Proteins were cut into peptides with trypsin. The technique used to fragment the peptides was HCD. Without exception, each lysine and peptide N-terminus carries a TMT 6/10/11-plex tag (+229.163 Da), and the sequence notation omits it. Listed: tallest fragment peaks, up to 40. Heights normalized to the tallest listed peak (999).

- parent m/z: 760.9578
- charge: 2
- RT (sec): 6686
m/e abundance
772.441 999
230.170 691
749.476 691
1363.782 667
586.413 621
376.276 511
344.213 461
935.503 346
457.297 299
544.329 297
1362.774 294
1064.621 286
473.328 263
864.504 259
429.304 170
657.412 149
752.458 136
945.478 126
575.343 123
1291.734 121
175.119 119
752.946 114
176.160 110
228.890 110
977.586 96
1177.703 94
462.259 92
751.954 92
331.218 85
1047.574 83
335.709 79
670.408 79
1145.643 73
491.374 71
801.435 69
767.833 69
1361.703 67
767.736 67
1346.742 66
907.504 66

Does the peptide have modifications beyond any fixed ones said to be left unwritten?
No, none to report.

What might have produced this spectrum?
- NISIDYPIK - confident, 99%

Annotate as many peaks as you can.
230.170 [cleaved tag], 344.213 [b1], 376.276 [y1], 429.304 [a2], 457.297 [b2], 544.329 [b3], 586.413 [y3], 657.412 [b4], 749.476 [y4], 751.954 [parent-H2O²⁺], 752.458 [parent-H2O²⁺ M+1], 772.441 [b5], 864.504 [y5], 907.504 [a6], 935.503 [b6], 977.586 [y6], 1064.621 [y7], 1145.643 [b8], 1177.703 [y8]

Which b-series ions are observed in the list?
b1, b2, b3, b4, b5, b6 and b8.

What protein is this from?
Hemolysin (BWR10_10640, A0AAX0JZF3), residues 134 to 142; the same sequence is also encoded elsewhere (other genes: 2).